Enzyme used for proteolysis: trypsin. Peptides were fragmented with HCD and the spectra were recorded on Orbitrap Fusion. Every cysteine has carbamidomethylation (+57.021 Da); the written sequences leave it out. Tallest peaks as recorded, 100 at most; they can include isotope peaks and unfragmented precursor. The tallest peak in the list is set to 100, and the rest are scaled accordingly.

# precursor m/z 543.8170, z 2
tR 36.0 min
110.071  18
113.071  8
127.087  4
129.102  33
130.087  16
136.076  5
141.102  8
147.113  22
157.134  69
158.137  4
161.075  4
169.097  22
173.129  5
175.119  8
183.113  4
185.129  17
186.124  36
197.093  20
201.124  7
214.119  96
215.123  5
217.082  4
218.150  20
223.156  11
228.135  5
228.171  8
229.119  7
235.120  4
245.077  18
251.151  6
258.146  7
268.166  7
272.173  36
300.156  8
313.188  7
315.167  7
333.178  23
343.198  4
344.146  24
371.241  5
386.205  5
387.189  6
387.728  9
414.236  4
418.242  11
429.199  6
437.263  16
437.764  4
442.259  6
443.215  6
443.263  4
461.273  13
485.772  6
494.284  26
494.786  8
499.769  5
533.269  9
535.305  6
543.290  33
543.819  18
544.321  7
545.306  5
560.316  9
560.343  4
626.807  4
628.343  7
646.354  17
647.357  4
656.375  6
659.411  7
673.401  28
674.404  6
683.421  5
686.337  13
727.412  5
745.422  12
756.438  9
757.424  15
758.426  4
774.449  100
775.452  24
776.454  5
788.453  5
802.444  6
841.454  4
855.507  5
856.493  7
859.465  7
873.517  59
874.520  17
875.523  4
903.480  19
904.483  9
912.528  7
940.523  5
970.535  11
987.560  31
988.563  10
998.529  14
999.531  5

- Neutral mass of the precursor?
  It is 1085.619 Da, since (m/z − 1.00728) × 2 gives that value.

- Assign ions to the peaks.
  147.11 is y1 +K; 560.32 is y4 +RQE; 673.40 is y5 +L; 774.45 is y6 +T; 387.73 is y6^2; 873.52 is y7 +V; 437.26 is y7^2; 987.56 is y8 +N; 494.28 is y8^2; 214.12 is b2 +VN; 313.19 is b3 +V; 414.24 is b4 +T; 683.42 is b6 +LR; 940.52 is b8 +QE; 129.10 is y1-18; 130.09 is y1-17; 258.15 is y2-18; 386.21 is y3-18; 387.19 is y3-17; 656.38 is y5-17; 756.44 is y6-18; 757.42 is y6-17; 855.51 is y7-18; 856.49 is y7-17; 970.54 is y8-17; 485.77 is y8-17^2; 197.09 is b2-17; 186.12 is a2; 912.53 is a8; 535.31 is parent-17^2; 543.82 is parent^2; 173.13 is internal-VT-28; 183.11 is internal-VT-18; 201.12 is internal-VT; 315.17 is internal-NVT; 371.24 is internal-TLR; 215.12 is b2 M+1; 437.76 is y7^2 M+1; 494.79 is y8^2 M+1; 544.32 is parent^2 M+1; 674.40 is y5 M+1; 758.43 is y6-17 M+1; 775.45 is y6 M+1; 776.45 is y6 M+2; 874.52 is y7 M+1; 875.52 is y7 M+2; 988.56 is y8 M+1

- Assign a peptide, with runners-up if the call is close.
  VNVTLRQEK [99%]

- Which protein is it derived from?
  Probable dual-specificity RNA methyltransferase RlmN (rlmN, Q8RFZ9), residues 330 to 338.

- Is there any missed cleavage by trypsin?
  The sequence shows 1: after R6.